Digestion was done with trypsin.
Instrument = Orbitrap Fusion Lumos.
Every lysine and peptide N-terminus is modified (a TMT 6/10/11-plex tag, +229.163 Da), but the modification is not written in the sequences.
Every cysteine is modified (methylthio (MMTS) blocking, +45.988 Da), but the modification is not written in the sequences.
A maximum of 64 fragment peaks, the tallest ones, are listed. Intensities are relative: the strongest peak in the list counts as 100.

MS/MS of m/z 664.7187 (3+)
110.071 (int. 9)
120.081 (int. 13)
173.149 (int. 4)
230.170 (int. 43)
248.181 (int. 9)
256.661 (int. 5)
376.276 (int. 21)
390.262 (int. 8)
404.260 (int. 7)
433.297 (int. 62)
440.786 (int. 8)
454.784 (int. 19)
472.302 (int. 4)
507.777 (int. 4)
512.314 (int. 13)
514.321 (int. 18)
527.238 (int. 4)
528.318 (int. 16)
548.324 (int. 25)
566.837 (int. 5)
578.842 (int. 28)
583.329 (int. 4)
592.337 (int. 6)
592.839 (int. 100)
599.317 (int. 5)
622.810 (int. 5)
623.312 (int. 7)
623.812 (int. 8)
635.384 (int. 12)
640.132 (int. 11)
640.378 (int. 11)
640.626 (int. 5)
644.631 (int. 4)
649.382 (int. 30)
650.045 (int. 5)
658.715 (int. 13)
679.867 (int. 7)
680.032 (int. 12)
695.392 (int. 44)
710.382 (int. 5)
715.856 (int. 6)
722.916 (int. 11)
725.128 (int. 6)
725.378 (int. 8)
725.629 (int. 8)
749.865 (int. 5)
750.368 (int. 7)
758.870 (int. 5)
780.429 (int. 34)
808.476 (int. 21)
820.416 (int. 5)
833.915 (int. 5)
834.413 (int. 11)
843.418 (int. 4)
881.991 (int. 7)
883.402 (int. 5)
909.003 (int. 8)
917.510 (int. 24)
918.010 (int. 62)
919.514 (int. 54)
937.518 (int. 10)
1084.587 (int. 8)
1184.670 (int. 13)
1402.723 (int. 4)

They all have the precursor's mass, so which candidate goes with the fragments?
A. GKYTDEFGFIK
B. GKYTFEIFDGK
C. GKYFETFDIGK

B, sequence GKYTFEIFDGK. How many b and y ions does each candidate match? 4 for A, 15 for B and 7 for C.

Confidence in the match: 0.99
Assigned peaks:
  376.28 y1
  433.30 y2
  548.32 y3
  695.39 y4
  808.48 y5
  937.52 y6
  1084.59 y7
  404.26 b3++
  454.78 b4++
  528.32 b5++
  1184.67 b6
  592.84 b6++
  649.38 b7++
  722.92 b8++
  780.43 b9++
  919.51 y6-H2O
  640.38 b7-H2O++
  658.72 prec-H2O+++
  120.08 immonium F
  230.17 whole tag